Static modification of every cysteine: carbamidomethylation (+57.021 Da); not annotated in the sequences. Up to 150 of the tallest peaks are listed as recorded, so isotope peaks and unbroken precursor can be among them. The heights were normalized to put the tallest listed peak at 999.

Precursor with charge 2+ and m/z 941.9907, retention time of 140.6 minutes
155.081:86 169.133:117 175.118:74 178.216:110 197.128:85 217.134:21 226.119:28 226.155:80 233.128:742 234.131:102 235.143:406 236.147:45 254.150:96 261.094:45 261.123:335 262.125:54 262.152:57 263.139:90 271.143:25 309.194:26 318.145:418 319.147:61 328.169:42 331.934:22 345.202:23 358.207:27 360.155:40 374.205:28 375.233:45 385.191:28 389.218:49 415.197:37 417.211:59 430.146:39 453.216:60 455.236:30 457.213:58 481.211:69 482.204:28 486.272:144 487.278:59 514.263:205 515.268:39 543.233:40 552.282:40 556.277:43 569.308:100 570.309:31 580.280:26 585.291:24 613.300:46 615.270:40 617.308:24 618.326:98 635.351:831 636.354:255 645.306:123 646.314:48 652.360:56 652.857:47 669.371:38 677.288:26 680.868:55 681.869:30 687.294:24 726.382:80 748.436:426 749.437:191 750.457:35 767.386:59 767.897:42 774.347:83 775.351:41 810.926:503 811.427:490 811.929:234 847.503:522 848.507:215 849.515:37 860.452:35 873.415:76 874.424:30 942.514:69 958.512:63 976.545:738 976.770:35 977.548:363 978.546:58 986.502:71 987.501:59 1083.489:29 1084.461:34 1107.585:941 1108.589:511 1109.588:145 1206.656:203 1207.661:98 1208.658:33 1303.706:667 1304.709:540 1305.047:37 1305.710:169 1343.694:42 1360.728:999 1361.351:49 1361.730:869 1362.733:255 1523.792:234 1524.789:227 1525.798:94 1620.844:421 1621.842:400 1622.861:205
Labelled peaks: y12 (1360.73), y9 (1107.59), y12+i (1361.73), y5 (635.35), PY-CO internal (233.13), y8 (976.55), y11 (1303.71), y11+i (1304.71), y7 (847.50), y9+i (1108.59), y14²⁺ (810.93), y14²⁺+i (811.43), y6 (748.44), y14 (1620.84), PYG internal (318.15), a2 (235.14), y14+i (1621.84), y8+i (977.55), PY internal (261.12), y12+2i (1362.73), y5+i (636.35), y14²⁺+2i (811.93), y13 (1523.79), y13+i (1524.79), y7+i (848.51), PYGPV internal (514.26), y10 (1206.66), y6+i (749.44), y11+2i (1305.71), y9+2i (1109.59), PYGPVM internal (645.31), VP-CO internal (169.13), PY-CO internal+i (234.13), y10+i (1207.66), y5-NH3 (618.33), GPV internal (254.15), y13+2i (1525.80), b2 (263.14), GP internal (155.08), VP internal (197.13), y1 (175.12), PYG internal+i (319.15), VPYG internal (417.21), PVME internal (457.21), y8+2i (978.55), y2 (262.15), y11²⁺ (652.36), y12²⁺ (680.87), PY internal+i (262.13), PYGPVM internal+i (646.31), y11²⁺+i (652.86), y3 (375.23), a2+i (236.15), PVMEV internal (556.28), PVM internal (328.17), y12-NH3 (1343.69), a5 (552.28), PYGPV internal+i (515.27), PYGP internal (415.20), y7+2i (849.52), y15²⁺ (860.45), y10+2i (1208.66), LPY internal (374.21), GPVM internal (385.19), y3-NH3 (358.21), b5 (580.28)
Candidates, best first:
1. YVPYGPVMEVLPYLSR | 99%
PTMs: none
Molecular formula: C90H135N19O23S
Calculated monoisotopic mass: 1881.9699 Da
Precursor mass error: -1.6 ppm
Backbone bonds with an ion: 14 of 15
From protein: Proline dehydrogenase 1, mitochondrial (PRODH, O43272)
Measured neutral mass: 1881.967 Da

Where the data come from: Source species: Homo sapiens. Experimental condition: material: retinal pigment epithelium, organelle-enriched fraction; clinical group: early AMD (Minnesota Grading System stage 2). Proteolysis was carried out with trypsin. The experiment used Orbitrap Fusion Lumos as its mass spectrometer.